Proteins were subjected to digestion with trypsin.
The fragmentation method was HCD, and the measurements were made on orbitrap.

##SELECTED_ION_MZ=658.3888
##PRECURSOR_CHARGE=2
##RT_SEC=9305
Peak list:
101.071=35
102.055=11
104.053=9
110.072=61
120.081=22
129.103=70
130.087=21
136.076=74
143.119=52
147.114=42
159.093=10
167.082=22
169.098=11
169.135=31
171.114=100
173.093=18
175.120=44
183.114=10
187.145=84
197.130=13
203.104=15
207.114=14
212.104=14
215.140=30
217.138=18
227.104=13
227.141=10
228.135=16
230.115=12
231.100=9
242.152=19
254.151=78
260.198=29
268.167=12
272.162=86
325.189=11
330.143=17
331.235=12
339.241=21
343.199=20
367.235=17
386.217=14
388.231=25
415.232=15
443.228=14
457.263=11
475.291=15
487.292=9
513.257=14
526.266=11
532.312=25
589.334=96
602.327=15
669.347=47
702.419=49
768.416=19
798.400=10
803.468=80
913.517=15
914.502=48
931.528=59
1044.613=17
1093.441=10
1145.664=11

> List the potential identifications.
VATIQTLGGSGALK
Certainty: 90%
Competing matches: none in contention

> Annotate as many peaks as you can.
101.071 immonium Q
129.103 y1-H2O+
130.087 y1-NH3+
143.119 a2+
147.114 y1+
171.114 b2+
173.093 int AT
187.145 int TI-CO
197.130 int TI-H2O
212.104 int QT-H2O
215.140 int TI
228.135 int LGG
230.115 int QT
242.152 int IQ
254.151 b3-H2O+
260.198 y2+
272.162 b3+
331.235 y3+
343.199 y8-NH3++
367.235 b4-H2O+
457.263 y10-H2O++
475.291 y5+
532.312 y6+
589.334 y7+
702.419 y8+
803.468 y9+
913.517 y10-H2O+
914.502 y10-NH3+
931.528 y10+
1044.613 y11+
1145.664 y12+

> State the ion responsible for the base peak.
The peak at m/z 171.114 is b2+: the first 2 residues (VA), charge 1+.

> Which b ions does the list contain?
b2 and b3.

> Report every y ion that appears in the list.
y1, y2, y3, y5, y6, y7, y8, y9, y10, y11 and y12.

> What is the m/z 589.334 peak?
The ion y7+ accounts for m/z 589.334: the last 7 residues (GGSGALK), charge 1+.